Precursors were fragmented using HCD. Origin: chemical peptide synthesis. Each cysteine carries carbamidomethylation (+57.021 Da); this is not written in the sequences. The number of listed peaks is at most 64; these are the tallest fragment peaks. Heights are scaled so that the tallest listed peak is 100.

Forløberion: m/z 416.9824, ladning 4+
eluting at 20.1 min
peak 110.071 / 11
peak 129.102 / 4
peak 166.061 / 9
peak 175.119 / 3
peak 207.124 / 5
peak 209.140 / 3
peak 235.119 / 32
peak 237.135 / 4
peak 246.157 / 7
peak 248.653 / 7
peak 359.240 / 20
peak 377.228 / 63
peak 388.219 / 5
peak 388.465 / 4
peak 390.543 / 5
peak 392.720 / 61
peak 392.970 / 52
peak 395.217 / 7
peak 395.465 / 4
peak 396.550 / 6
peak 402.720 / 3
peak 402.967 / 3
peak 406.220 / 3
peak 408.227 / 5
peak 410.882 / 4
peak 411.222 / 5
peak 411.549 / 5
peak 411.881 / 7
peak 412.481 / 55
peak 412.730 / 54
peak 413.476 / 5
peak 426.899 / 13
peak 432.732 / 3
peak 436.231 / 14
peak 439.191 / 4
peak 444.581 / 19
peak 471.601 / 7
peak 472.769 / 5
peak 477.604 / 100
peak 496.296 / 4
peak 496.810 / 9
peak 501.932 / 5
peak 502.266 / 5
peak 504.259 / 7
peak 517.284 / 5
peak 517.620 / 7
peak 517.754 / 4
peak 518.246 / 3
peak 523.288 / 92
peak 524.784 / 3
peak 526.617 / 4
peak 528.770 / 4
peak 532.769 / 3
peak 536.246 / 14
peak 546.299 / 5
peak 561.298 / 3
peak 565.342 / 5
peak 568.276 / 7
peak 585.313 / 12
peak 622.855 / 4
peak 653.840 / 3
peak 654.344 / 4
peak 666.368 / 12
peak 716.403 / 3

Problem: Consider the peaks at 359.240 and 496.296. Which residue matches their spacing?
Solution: They sit 137.056 apart, and that matches histidine (H) (residue mass 137.059).

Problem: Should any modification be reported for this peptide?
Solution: The answer is no.

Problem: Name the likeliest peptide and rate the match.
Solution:
1. PHVSDHNRLLHLAR 99%

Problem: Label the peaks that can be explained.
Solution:
ion	m/z
y(1)	175.119
y(2)	246.157
y(3)	359.240
y(4)	496.296
y(4)++	248.653
y(8)++	496.810
y(9)++	565.342
y(9)+++	377.228
y(10)++	622.855
y(11)++	666.368
y(11)+++	444.581
y(12)+++	477.604
y(13)+++	523.288
y(13)++++	392.720
b(2)	235.119
b(5)	536.246
b(9)++	528.770
b(10)++	585.313
b(10)+++	390.543
b(11)++	653.840
b(11)+++	436.231
a(2)	207.124
precursor-H2O++++	412.481
precursor-NH3++++	412.730
internal HV-CO	209.140
internal HV	237.135
internal HVSD	439.191
immonium H	110.071
y(13)++++ isotope	392.970
b(11)++ isotope	654.344